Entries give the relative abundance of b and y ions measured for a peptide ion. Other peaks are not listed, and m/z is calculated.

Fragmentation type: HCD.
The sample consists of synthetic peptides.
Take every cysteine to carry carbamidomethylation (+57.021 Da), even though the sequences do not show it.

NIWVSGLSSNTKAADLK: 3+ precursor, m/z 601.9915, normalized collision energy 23
147.113 1 y1
228.134 18 b2
260.197 9 y2
375.224 1 y3
414.214 9 b3
446.261 1 y4
474.261 1 y9++
513.282 3 b4
517.298 1 y5
517.777 1 y10++
574.320 1 y11++
600.314 1 b5
602.830 10 y12++
645.393 1 y6
646.346 31 y13++
695.880 31 y14++
772.889 1 b15++
788.920 100 y15++
829.431 1 b16++
845.462 1 y16++
860.484 1 y8
947.516 1 y9
1034.548 2 y10
1291.685 1 y13

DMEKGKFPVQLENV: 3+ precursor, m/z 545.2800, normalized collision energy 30
118.086 81 y1
232.129 28 y2
247.075 40 b2
376.117 23 b3
418.702 6 b7++
467.229 9 b8++
516.763 29 b9++
561.234 4 b5
580.792 89 b10++
637.334 100 b11++
689.329 11 b6
701.383 9 y6
701.855 91 b12++
758.877 84 b13++
836.397 21 b7
1032.518 10 b9
1160.577 7 b10

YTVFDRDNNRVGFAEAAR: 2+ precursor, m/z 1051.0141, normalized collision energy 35
175.119 36 y1
265.118 10 b2
317.193 35 y3
446.236 8 y4
517.273 11 y5
602.813 15 y11++
660.326 34 y12++
721.363 30 y7
738.377 78 y13++
782.383 13 b6
820.431 20 y8
892.921 23 b15++
897.410 44 b7
963.958 100 b17++
976.532 10 y9
1204.618 22 y11

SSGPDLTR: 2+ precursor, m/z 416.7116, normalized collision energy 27
175.071 23 b2
175.119 20 y1
276.167 10 y2
301.169 88 y5++
329.680 54 y6++
373.196 9 y7++
389.251 20 y3
504.278 40 y4
601.330 42 y5
658.352 100 y6
745.384 9 y7

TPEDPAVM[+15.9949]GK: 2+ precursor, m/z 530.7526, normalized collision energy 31
147.113 6 y1
199.108 27 b2
204.134 8 y2
309.668 10 y6++
328.150 8 b3
351.170 13 y3
443.177 29 b4
450.238 6 y4
480.229 100 y9++
611.267 4 b6
618.328 68 y6
710.336 14 b7
733.355 26 y7
862.398 24 y8
959.450 7 y9

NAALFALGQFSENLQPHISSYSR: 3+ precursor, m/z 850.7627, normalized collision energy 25
175.119 1 y1
186.087 22 b2
257.124 46 b3
262.151 1 y2
370.208 29 b4
425.214 2 y3
473.741 10 y8++
512.246 2 y4
517.277 13 b5
537.770 2 y9++
588.314 18 b6
594.312 2 y10++
599.278 13 y5
651.333 3 y11++
701.398 12 b7
712.362 4 y6
715.855 3 y12++
758.420 3 b8
759.371 13 y13++
832.905 20 y14++
849.421 3 y7
886.478 3 b9
896.934 16 y15++
925.445 100 y16++
946.474 41 y8
981.987 50 y17++
1017.506 53 y18++
1033.547 3 b10
1074.533 7 y9
1091.040 68 y19++
1147.582 22 y20++
1183.100 10 y21++
1187.617 1 y10
1188.585 1 b22++
1301.660 2 y11
1476.748 1 b14
1517.734 2 y13

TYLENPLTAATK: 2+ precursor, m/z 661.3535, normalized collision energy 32
147.113 6 y1
248.160 8 y2
265.118 100 b2
319.198 10 y3
351.213 4 y7++
378.202 18 b3
390.235 14 y4
408.235 5 y8++
491.282 20 y5
507.245 7 b4
529.298 1 y10++
604.366 5 y6
621.288 2 b5
701.419 93 y7
815.462 58 y8
944.505 63 y9
1057.589 79 y10
1220.652 2 y11

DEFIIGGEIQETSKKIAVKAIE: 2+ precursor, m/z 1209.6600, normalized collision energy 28
245.077 10 b2
392.145 37 b3
460.277 31 y4
505.229 33 b4
559.345 6 y5
618.313 12 b5
630.382 12 y6
872.496 4 y16++
901.007 18 y17++
930.491 5 b17++
957.549 25 y18++
980.025 9 b18++
1014.091 10 y19++
1044.073 53 b19++
1079.591 58 b20++
1087.625 11 y20++
1136.133 100 b21++

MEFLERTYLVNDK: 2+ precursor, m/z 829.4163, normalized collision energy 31
147.113 50 y1
261.090 47 b2
262.140 65 y2
376.183 88 y3
408.159 24 b3
475.251 42 y4
535.752 5 b8++
588.335 20 y5
625.841 6 y10++
699.375 46 y11++
751.398 7 y6
763.896 11 y12++
806.387 14 b6
852.446 6 y7
907.434 11 b7
1008.547 15 y8
1070.498 43 b8
1137.590 13 y9
1183.582 74 b9
1250.674 12 y10
1282.650 100 b10
1396.693 37 b11
1511.720 40 b12

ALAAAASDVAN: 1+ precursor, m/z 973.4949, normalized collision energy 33
133.061 5 y1
185.128 24 b2
204.098 11 y2
256.166 78 b3
303.166 3 y3
327.203 91 b4
398.240 100 b5
469.277 51 b6
505.225 2 y5
556.309 9 b7
576.262 2 y6
671.336 28 b8
718.337 1 y8
770.404 7 b9
841.441 1 b10

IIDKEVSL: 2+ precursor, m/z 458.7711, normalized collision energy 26
132.102 28 y1
219.134 19 y2
227.175 24 b2
342.202 3 b3
393.224 3 b7++
402.229 3 y7++
447.245 2 y4
470.297 1 b4
575.340 4 y5
599.340 4 b5
690.367 100 y6
698.408 16 b6
785.440 17 b7
803.451 39 y7